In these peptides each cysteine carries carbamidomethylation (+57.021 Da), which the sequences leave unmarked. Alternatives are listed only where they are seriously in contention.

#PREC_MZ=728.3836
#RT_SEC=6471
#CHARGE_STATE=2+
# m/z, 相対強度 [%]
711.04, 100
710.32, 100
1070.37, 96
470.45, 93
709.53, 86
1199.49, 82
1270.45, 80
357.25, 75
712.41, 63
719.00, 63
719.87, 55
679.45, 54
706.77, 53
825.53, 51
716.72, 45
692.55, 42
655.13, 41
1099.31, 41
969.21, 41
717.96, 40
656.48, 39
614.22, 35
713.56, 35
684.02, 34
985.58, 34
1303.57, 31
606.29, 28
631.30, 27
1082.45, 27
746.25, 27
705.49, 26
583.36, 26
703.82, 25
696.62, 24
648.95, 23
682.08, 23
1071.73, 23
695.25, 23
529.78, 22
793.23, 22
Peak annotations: 357.25 [y(3)], 470.45 [y(4)], 583.36 [y(5)], 712.41 [y(6)], 825.53 [y(7)], 1070.37 [y(9)], 1199.49 [y(10)], 1270.45 [y(11)], 631.30 [b(6)], 1099.31 [b(10)], 1303.57 [b(12)], 695.25 [y(6)-NH3], 1082.45 [b(10)-NH3], 719.00 [precursor-H2O^2], 713.56 [y(6) M+1]
First choice: NAAENMLEILGFK[Label:13C(6)]
Match confidence: 99%
Formula: C58[13C]6H104N16O20S
Calculated mass: 1454.7535 Da
Bonds covered: 9 of 12
Observed mass: 1454.753 Da
Stretches of unproven order: N1-A2, N5-M6, G11-F12

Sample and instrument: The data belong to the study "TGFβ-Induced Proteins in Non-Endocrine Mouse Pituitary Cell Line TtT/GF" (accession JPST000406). Sample origin: Mus musculus. Experimental condition: strain: TtT/GF; material: cultured cells; silac mix: vehicle (light) and TGFβ (heavy); fraction: fraction 4. The peptides result from digestion with trypsin. Spectra were acquired on LTQ Orbitrap. MS2 resolution: low (0.5 m/z tolerance).